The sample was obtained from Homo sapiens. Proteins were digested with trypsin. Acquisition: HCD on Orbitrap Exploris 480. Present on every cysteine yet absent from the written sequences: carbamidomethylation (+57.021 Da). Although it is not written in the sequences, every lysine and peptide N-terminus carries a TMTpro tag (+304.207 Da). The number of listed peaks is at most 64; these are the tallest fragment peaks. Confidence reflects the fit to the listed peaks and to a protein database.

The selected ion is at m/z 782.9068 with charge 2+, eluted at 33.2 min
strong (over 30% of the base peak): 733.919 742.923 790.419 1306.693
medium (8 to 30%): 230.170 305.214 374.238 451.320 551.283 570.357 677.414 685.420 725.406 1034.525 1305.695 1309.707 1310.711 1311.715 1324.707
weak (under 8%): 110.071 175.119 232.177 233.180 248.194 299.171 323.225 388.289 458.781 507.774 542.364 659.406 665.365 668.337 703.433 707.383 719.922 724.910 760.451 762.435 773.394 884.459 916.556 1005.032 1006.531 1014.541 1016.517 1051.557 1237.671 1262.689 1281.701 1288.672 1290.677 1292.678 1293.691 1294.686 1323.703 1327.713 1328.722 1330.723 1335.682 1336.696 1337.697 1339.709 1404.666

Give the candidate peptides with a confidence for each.
* MDRT(ph)PEK - 90%

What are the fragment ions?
[(451.32, "y1 +K"), (677.41, "y3 +PE"), (1014.54, "y5 +RT(ph)"), (507.77, "y5^2+"), (551.28, "b2 +MD"), (707.38, "b3 +R"), (659.41, "y3-H2O"), (760.45, "y4-H3PO4"), (916.56, "y5-H3PO4"), (458.78, "y5-H3PO4^2+"), (790.42, "b4-H3PO4"), (1016.52, "b6-H3PO4"), (733.92, "p-H3PO4^2+"), (305.21, "whole tag")]

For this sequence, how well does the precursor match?
With a calculated m/z of 782.9061, the error comes to +0.8 ppm.

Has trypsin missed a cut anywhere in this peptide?
The number of missed sites is 1: after R3.

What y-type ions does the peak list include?
y1, y3 and y5.

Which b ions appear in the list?
b2 and b3.